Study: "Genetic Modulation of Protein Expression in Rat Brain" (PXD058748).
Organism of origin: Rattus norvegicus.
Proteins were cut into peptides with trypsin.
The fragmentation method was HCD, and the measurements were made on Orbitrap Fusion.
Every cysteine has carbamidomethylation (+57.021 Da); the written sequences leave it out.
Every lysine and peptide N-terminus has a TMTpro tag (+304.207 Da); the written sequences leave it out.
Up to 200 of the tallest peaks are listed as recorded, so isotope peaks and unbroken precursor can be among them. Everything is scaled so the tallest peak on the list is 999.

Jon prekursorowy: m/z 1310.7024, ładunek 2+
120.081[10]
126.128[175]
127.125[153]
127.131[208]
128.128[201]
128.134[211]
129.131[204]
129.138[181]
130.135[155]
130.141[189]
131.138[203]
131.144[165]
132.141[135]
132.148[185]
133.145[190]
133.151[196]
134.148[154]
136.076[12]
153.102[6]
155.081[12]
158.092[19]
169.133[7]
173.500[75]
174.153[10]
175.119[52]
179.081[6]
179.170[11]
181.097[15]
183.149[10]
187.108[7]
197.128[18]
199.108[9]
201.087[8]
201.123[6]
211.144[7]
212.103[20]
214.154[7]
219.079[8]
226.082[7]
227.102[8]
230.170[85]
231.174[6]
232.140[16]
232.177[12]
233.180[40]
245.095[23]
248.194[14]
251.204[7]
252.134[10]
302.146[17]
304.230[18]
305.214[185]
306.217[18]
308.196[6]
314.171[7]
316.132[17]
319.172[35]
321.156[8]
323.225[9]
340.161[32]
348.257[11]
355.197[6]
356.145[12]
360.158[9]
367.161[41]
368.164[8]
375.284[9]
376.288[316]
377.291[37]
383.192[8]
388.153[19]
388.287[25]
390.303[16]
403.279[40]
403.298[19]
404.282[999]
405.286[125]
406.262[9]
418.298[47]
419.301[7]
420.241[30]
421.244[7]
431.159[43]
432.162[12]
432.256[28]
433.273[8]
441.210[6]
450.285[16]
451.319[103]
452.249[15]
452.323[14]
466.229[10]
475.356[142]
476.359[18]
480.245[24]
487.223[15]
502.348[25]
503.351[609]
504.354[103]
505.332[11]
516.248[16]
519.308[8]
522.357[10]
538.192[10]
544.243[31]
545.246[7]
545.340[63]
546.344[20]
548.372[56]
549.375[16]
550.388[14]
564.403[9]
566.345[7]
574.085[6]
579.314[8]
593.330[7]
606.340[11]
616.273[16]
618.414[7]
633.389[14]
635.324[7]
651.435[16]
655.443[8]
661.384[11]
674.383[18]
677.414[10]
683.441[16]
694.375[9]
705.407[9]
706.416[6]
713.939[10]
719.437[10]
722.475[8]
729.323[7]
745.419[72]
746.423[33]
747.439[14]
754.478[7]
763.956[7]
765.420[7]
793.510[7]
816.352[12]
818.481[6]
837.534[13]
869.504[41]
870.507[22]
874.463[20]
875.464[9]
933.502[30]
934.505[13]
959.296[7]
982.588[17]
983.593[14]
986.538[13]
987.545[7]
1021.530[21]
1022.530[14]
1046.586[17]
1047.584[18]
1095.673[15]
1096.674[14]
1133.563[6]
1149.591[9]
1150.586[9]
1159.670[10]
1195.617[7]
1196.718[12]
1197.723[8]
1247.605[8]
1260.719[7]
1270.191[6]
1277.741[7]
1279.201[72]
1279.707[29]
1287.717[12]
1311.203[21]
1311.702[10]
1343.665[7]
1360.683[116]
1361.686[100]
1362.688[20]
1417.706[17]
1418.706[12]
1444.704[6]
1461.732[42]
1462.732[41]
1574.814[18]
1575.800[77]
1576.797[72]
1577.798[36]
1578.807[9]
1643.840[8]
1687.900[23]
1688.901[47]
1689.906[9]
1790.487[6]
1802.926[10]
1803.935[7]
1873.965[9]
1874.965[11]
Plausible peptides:
1. VVPM(+15.99)ADIITPNQFEAELLSGR [99%]
Modifications: oxidation on M4 | Bonds covered: 18 of 20 | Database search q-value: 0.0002
Assignments: Imm-F = 120.081 | tag reporter = 126.128 | tag reporter = 127.125 | tag reporter = 127.131 | tag reporter = 128.128 | tag reporter = 128.134 | tag reporter = 129.131 | tag reporter = 129.138 | tag reporter = 130.135 | tag reporter = 130.141 | tag reporter = 131.138 | tag reporter = 131.144 | tag reporter = 132.141 | tag reporter = 132.148 | tag reporter = 133.145 | tag reporter = 133.151 | tag reporter = 134.148 | y(1)-NH3 = 158.092 | VP-CO internal = 169.133 | y(1) = 175.119 | TP-H2O internal = 181.097 | VP internal = 197.128 | TP internal = 199.108 | EA internal = 201.087 | LS internal = 201.123 | PN internal = 212.103 | M(+15.99)A internal = 219.079 | y(2) = 232.140 | PM(+15.99) internal = 245.095 | y(3)-NH3 = 302.146 | cleaved tag = 305.214 | cleaved tag iso1 = 306.217 | AEL internal = 314.171 | PM(+15.99)A internal = 316.132 | y(3) = 319.172 | PNQ internal = 340.161 | a(1) = 376.288 | a(1) iso1 = 377.291 | b(1) = 404.282 | b(1) iso1 = 405.286 | PM(+15.99)AD internal = 431.159 | PM(+15.99)AD internal iso1 = 432.162 | y(4) = 432.256 | TPNQ internal = 441.210 | a(2) = 475.356 | a(2) iso1 = 476.359 | b(2) = 503.351 | b(2) iso1 = 504.354 | PM(+15.99)ADI internal = 544.243 | PM(+15.99)ADI internal iso1 = 545.246 | y(5) = 545.340 | y(5) iso1 = 546.344 | PNQFE internal = 616.273 | y(6) = 674.383 | b(4)-CH4SO = 683.441 | y(7) = 745.419 | y(7) iso1 = 746.423 | b(4) = 747.439 | b(5)-CH4SO = 754.478 | b(5) = 818.481 | b(6)-CH4SO = 869.504 | b(6)-CH4SO iso1 = 870.507 | y(8) = 874.463 | y(8) iso1 = 875.464 | b(6) = 933.502 | b(6) iso1 = 934.505 | b(7)-CH4SO = 982.588 | b(7)-CH4SO iso1 = 983.593 | y(9) = 1021.530 | y(9) iso1 = 1022.530 | b(7) = 1046.586 | b(7) iso1 = 1047.584 | b(8)-CH4SO = 1095.673 | b(8)-CH4SO iso1 = 1096.674 | y(10) = 1149.591 | y(10) iso1 = 1150.586 | b(8) = 1159.670 | b(9)-CH4SO = 1196.718 | b(9)-CH4SO iso1 = 1197.723 | b(9) = 1260.719 | y(12)-NH3 = 1343.665 | y(12) = 1360.683 | y(12) iso1 = 1361.686 | y(12) iso2 = 1362.688 | y(13)-NH3 = 1444.704 | y(13) = 1461.732 | y(13) iso1 = 1462.732 | y(14) = 1574.814 | y(15) = 1687.900 | y(16) = 1802.926 | y(16) iso1 = 1803.935 | y(17) = 1873.965 | y(17) iso1 = 1874.965